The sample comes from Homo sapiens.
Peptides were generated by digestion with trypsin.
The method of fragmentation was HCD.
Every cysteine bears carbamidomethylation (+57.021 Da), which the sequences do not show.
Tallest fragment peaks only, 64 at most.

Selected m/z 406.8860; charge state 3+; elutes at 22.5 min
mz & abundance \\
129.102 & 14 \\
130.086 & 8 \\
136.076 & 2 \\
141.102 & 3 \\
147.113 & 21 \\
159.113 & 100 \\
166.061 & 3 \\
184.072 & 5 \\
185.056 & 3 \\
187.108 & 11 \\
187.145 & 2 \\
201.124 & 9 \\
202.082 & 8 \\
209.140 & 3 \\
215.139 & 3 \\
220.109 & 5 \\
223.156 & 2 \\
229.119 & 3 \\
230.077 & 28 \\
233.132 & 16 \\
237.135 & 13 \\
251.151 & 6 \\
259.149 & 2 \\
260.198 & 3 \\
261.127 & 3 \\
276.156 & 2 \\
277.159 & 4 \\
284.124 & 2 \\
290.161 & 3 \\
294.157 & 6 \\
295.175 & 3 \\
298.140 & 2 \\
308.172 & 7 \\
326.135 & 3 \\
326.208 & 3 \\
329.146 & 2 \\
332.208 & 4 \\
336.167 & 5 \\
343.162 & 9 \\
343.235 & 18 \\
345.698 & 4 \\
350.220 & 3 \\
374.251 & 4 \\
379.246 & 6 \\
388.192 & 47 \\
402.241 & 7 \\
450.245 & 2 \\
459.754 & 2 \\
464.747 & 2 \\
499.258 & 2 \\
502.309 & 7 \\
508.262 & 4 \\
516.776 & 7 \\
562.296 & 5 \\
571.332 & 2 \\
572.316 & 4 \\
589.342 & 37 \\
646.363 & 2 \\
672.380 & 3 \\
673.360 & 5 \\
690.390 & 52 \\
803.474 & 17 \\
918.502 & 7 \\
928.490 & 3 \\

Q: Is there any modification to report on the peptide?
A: No, none.

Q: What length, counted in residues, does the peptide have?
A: Residues: 11.

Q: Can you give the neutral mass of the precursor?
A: 1217.636 Da. Working: subtract the proton mass 1.00728 from the m/z, then multiply by 3.

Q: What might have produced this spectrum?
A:
* SVNDLTSQRAK - very high, 99%

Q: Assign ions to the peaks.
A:
147.113,y1
374.251,y3
502.309,y4
589.342,y5
295.175,y5^2
690.390,y6
345.698,y6^2
803.474,y7
402.241,y7^2
918.502,y8
459.754,y8^2
516.776,y9^2
187.108,b2
129.102,y1-H2O
130.086,y1-NH3
201.124,y2-NH3
571.332,y5-H2O
572.316,y5-NH3
672.380,y6-H2O
673.360,y6-NH3
508.262,y9-NH3^2
284.124,b3-NH3
159.113,a2
187.145,int LT-CO
202.082,int ND-CO
215.139,int LT
229.119,int DL
230.077,int ND
329.146,int VND
343.162,int NDL